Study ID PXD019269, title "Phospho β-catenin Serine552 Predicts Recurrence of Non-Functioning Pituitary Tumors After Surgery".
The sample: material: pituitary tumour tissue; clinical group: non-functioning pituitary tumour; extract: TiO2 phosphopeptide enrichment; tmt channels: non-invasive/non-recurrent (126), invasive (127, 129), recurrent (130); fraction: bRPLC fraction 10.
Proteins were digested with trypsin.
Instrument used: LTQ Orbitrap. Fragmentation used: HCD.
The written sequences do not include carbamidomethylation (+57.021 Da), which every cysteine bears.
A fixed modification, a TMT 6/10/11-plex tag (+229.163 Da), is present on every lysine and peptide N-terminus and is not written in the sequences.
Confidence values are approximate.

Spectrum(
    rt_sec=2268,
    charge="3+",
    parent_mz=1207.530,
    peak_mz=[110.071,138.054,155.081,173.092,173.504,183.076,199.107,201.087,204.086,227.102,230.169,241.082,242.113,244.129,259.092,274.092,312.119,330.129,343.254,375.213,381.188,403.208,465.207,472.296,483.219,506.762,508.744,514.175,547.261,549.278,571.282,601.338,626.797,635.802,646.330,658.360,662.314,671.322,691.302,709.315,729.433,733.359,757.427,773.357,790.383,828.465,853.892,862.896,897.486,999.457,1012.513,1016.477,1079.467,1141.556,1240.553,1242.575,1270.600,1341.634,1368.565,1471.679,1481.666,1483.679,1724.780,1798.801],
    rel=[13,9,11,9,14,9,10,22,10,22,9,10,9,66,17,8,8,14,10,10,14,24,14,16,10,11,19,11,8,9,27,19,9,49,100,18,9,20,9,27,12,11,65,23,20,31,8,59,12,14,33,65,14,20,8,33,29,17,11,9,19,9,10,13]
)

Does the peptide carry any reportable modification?
Affirmative: phosphorylation on S7.

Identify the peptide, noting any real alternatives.
LEEGVAS[+79.9663]DEEAEEAQPGSGPSPEPEGSPPAHPQ
Confidence: 99%
Lower-ranked matches: -

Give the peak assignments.
244.129,y2
381.188,y3
549.278,y5
646.330,y6
733.359,y7
790.383,y8
1016.477,y10
508.744,y10^2
1242.575,y12
1483.679,y15
1724.780,y18
862.896,y18^2
343.254,b1
472.296,b2
601.338,b3
658.360,b4
757.427,b5
828.465,b6
1368.565,b10
227.102,y2-NH3
773.357,y8-NH3
999.457,y10-NH3
853.892,y18-H2O^2
897.486,b7-H3PO4
1012.513,b8-H3PO4
1141.556,b9-H3PO4
1270.600,b10-H3PO4
1341.634,b11-H3PO4
1798.801,b15-H3PO4
729.433,a5
155.081,internal PG
173.092,internal EA-CO
183.076,internal EA-H2O
201.087,internal EA
241.082,internal EE-H2O
242.113,internal PGS
259.092,internal EE
312.119,internal EEA-H2O
330.129,internal EEA
403.208,internal PPAH
483.219,internal PGSGPS
110.071,imm(H)
230.169,cleaved tag